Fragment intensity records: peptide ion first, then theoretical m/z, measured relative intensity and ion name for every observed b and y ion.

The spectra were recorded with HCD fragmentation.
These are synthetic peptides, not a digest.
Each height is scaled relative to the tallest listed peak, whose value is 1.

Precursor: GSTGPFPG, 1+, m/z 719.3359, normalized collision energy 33
145.061: 0.01 [b2+]
173.092: 1.00 [y2+]
303.130: 0.04 [b4+]
320.160: 0.10 [y3+]
400.183: 0.03 [b5+]
417.213: 0.11 [y4+]
474.235: 0.08 [y5+]
547.251: 0.12 [b6+]
575.282: 0.06 [y6+]
644.304: 0.01 [b7+]

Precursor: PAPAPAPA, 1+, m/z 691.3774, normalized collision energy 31
169.097: 0.37 [b2+]
187.108: 0.70 [y2+]
266.150: 0.28 [b3+]
337.187: 1.00 [b4+]
355.198: 0.55 [y4+]
505.277: 0.24 [b6+]
523.287: 0.48 [y6+]
594.325: 0.12 [y7+]

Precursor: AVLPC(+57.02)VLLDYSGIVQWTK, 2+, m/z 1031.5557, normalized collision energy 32
147.113: 0.16 [y1+]
171.113: 0.34 [b2+]
248.160: 0.15 [y2+]
284.197: 0.13 [b3+]
434.240: 0.21 [y3+]
541.280: 0.08 [b5+]
562.298: 0.20 [y4+]
640.349: 0.12 [b6+]
661.367: 0.17 [y5+]
831.472: 0.11 [y7+]
889.961: 1.00 [y15++]
918.504: 0.22 [y8+]
946.503: 0.21 [y16++]
1081.568: 0.28 [y9+]
1196.595: 0.36 [y10+]
1309.679: 0.41 [y11+]
1422.763: 0.46 [y12+]
1521.831: 0.18 [y13+]
1778.915: 0.24 [y15+]

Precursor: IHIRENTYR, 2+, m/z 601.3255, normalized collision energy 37
175.119: 0.94 [y1+]
251.150: 1.00 [b2+]
338.182: 0.12 [y2+]
364.234: 0.20 [b3+]
476.254: 0.19 [y7++]
544.783: 0.18 [y8++]
553.273: 0.23 [y4+]
682.315: 0.19 [y5+]
864.469: 0.10 [b7+]
1027.532: 0.12 [b8+]

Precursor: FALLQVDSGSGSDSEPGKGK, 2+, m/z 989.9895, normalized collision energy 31
147.113: 0.07 [y1+]
204.134: 0.09 [y2+]
219.113: 0.50 [b2+]
332.197: 0.72 [b3+]
389.251: 0.03 [y4+]
445.281: 0.15 [b4+]
486.303: 1.00 [y5+]
573.340: 0.09 [b5+]
615.346: 0.06 [y6+]
672.408: 0.06 [b6+]
702.378: 0.21 [y7+]
767.853: 0.06 [y16++]
787.435: 0.03 [b7+]
817.405: 0.03 [y8+]
824.395: 0.16 [y17++]
880.937: 0.08 [y18++]
904.437: 0.06 [y9+]
961.458: 0.12 [y10+]
1048.491: 0.13 [y11+]
1105.512: 0.17 [y12+]
1192.544: 0.33 [y13+]
1307.571: 0.44 [y14+]
1406.639: 0.41 [y15+]
1534.698: 0.16 [y16+]
1647.782: 0.06 [y17+]

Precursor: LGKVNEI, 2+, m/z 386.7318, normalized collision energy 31
132.102: 0.76 [y1+]
171.113: 0.15 [b2+]
261.145: 0.07 [y2+]
299.208: 0.15 [b3+]
321.184: 0.04 [b6++]
375.187: 0.14 [y3+]
398.276: 0.31 [b4+]
474.256: 0.05 [y4+]
512.319: 0.21 [b5+]
602.351: 0.12 [y5+]
641.362: 0.73 [b6+]
659.372: 1.00 [y6+]

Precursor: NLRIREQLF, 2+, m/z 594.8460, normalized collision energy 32
166.086: 0.86 [y1+]
228.134: 0.29 [b2+]
279.170: 0.48 [y2+]
327.214: 0.29 [b5++]
384.235: 0.29 [b3+]
391.735: 1.00 [b6++]
407.229: 0.05 [y3+]
455.764: 0.67 [b7++]
481.283: 0.33 [y7++]
497.319: 0.14 [b4+]
512.307: 0.62 [b8++]
537.825: 0.19 [y8++]
653.421: 0.14 [b5+]
692.373: 0.29 [y5+]
782.463: 0.19 [b6+]
805.457: 0.67 [y6+]
961.558: 0.10 [y7+]

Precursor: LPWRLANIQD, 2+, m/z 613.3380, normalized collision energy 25
134.045: 0.08 [y1+]
211.144: 0.15 [b2+]
262.103: 0.77 [y2+]
375.187: 0.15 [y3+]
426.248: 0.38 [b7++]
482.790: 0.23 [b8++]
546.819: 1.00 [b9++]
553.325: 0.08 [b4+]
556.796: 0.62 [y9++]
666.409: 0.08 [b5+]
737.446: 0.23 [b6+]
851.489: 0.46 [b7+]
964.573: 0.77 [b8+]
1015.532: 0.23 [y8+]

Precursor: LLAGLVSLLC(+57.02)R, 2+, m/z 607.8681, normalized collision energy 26
175.119: 0.03 [y1+]
227.175: 0.48 [b2+]
298.213: 0.11 [b3+]
335.150: 0.08 [y2+]
355.234: 0.20 [b4+]
374.213: 0.02 [y6++]
448.234: 0.14 [y3+]
468.318: 0.16 [b5+]
494.784: 0.08 [y9++]
551.326: 0.05 [y10++]
561.318: 0.12 [y4+]
567.386: 0.13 [b6+]
648.350: 0.72 [y5+]
654.419: 0.04 [b7+]
747.418: 0.69 [y6+]
767.503: 0.03 [b8+]
860.502: 0.12 [y7+]
880.587: 0.01 [b9+]
917.524: 0.46 [y8+]
988.561: 1.00 [y9+]
1101.645: 0.04 [y10+]

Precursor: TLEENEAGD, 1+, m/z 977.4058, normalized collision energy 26
191.066: 0.05 [y2+]
215.139: 0.30 [b2+]
262.103: 0.07 [y3+]
344.182: 0.32 [b3+]
391.146: 0.07 [y4+]
473.224: 0.28 [b4+]
505.189: 0.32 [y5+]
587.267: 0.34 [b5+]
634.231: 0.18 [y6+]
716.310: 1.00 [b6+]
763.274: 0.18 [y7+]
787.347: 0.51 [b7+]
844.368: 0.14 [b8+]